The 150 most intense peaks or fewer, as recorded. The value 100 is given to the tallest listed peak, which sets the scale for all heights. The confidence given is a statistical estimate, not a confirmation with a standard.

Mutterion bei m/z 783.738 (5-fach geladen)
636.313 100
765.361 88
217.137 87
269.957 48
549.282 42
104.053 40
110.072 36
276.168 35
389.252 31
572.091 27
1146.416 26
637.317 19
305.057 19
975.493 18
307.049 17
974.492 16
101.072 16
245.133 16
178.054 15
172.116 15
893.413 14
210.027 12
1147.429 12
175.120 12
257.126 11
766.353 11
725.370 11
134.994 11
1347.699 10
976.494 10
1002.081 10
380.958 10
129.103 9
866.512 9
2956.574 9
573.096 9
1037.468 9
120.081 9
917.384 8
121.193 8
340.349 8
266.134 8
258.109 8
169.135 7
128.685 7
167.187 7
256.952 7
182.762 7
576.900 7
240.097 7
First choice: MLDAC(cam)SHSEDPEHDISGEMNATHIAQGSQESC(cam)ITR at M+1
Conf.: 85%
Alternative assignments: nothing close
Molecular formula: C155H245N49O62S4
Monoisotopic mass: 3912.6408 Da
Intensity explained: 61%
Cleavages seen: 10 of 34
Source protein: Ubiquitin carboxyl-terminal hydrolase 34 (USP34, Q70CQ2)
Position in protein: 691-725
Order not fixed by the main ion series: M1-L2, D3-D10, P11-Q26, G27-S28
Peak labels:
- imm. Q, 101.072
- imm. M, 104.053
- imm. H, 110.072
- y_1, 175.120
- a_2, 217.137
- internal QE-H2O, 240.097
- b_2, 245.133
- internal AQG, 257.126
- internal QE, 258.109
- y_2, 276.168
- y_3, 389.252
- y_4, 549.282
- y_5, 636.313
- y_5 iso1, 637.317
- y_6, 765.361
- y_7, 893.413
- y_9, 1037.468
- b_10, 1146.416
- b_10 iso1, 1147.429

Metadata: The biological source of the sample is Homo sapiens. Conditions of this sample: strain: U2OS; material: cells; method: Q Exactive HF. Enzymatic digestion was performed using trypsin. Fragmentation used: HCD.